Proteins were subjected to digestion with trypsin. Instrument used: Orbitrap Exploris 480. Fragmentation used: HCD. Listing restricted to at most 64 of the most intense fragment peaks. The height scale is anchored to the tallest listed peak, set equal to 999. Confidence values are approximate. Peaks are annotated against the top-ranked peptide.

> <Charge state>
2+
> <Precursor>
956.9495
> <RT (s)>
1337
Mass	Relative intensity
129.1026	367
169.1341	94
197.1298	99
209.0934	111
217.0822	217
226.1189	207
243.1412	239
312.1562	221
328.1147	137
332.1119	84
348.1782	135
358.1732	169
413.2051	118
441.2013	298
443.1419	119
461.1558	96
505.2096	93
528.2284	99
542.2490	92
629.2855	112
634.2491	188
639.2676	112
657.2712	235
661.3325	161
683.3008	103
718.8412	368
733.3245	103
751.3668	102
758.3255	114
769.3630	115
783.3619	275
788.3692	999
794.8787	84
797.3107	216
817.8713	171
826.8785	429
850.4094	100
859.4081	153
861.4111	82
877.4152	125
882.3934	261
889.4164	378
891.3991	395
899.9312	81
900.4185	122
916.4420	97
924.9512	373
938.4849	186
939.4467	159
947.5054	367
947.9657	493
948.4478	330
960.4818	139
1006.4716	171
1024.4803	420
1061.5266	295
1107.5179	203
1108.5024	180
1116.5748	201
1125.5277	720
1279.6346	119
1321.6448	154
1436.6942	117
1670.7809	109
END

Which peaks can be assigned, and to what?
ion	m/z
PV-CO internal	169.1341
PV internal	197.1298
ES internal	217.0822
b2-NH3+	226.1189
b2+	243.1412
PVD internal	312.1562
DES internal	332.1119
y3+	348.1782
b3+	358.1732
TPVD internal	413.2051
PVDE internal	441.2013
DESE internal	461.1558
b4+	505.2096
PVDES internal	528.2284
b5+	634.2491
PVDESE internal	657.2712
b11++	661.3325
b12++	718.8412
y13-H2O++	769.3630
b13++	783.3619
y7+	788.3692
b6+	797.3107
b14-H2O++	817.8713
b14++	826.8785
b7-CH4SO+	861.4111
b15-H2O++	882.3934
y8+	889.4164
b15++	891.3991
y15++	899.9312
precursor-CH4SO++	924.9512
precursor-NH3++	948.4478
b8-CH4SO+	960.4818
b8-H2O+	1006.4716
b8+	1024.4803
b9-CH4SO+	1061.5266
b9-H2O+	1107.5179
b9-NH3+	1108.5024
y10+	1116.5748
b9+	1125.5277
y11+	1279.6346
b11+	1321.6448
b12+	1436.6942

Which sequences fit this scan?
NKDM[Oxidation]EYKVTPVDESEL
How sure: secure

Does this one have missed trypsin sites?
Cleavage did not occur after K2 and K7; the total is 2.

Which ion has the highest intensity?
m/z 788.3692 represents y7+, namely the last 7 residues (PVDESEL), charge 1+.

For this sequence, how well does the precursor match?
Calculated m/z 956.9459 implies an error of +3.8 ppm.

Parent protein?
Uncharacterized protein (MMP0884, Q6LYV3, Methanococcus maripaludis), residues 150 to 165.